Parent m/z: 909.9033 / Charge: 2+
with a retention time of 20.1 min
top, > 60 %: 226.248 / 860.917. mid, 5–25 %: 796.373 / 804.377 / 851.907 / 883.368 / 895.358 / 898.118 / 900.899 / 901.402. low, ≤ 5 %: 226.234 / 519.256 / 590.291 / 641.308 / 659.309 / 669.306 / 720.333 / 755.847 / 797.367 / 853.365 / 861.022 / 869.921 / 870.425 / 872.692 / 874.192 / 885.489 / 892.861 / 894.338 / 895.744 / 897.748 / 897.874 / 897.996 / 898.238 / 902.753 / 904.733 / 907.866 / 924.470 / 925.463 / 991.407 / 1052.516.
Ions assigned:
  519.256 y(5)
  590.291 y(6)
  894.338 y(8)
  853.365 y(15)++
  669.306 b(6)
  797.367 b(7)
  925.463 b(8)
  659.309 y(7)-H3PO4
  796.373 y(8)-H3PO4
  924.470 y(9)-H3PO4
  1052.516 y(10)-H3PO4
  720.333 y(13)-H3PO4++
  755.847 y(14)-H3PO4++
  804.377 y(15)-H3PO4++
  860.917 prec-H3PO4++
  900.899 prec-H2O++
  901.402 prec-NH3++
Candidate sequences:
- LPAEEEQKHS(+79.97)AGTGER (confidence 99%)
Mods: phosphorylation on S10
Molecular formula: C71H116N23O31P
Monoisotopic mass: 1817.7945 Da
Error: -1.4 ppm
Bonds covered: 6 of 15
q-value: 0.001
Neutral mass: 1817.792 Da
Stretches of unproven order: P2-E6, H9-S10, G12-R16

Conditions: Species sampled: Arabidopsis thaliana. Sample details: strain: Col-0; genotype: wild type; material: shoot; treatment: abscisic acid (ABA); dose: 50 µM; time: 90 min; extract: phosphopeptide enrichment (HAMMOC). Protein cleavage by trypsin. The mass spectrometer used was Q Exactive, with HCD as the fragmentation method.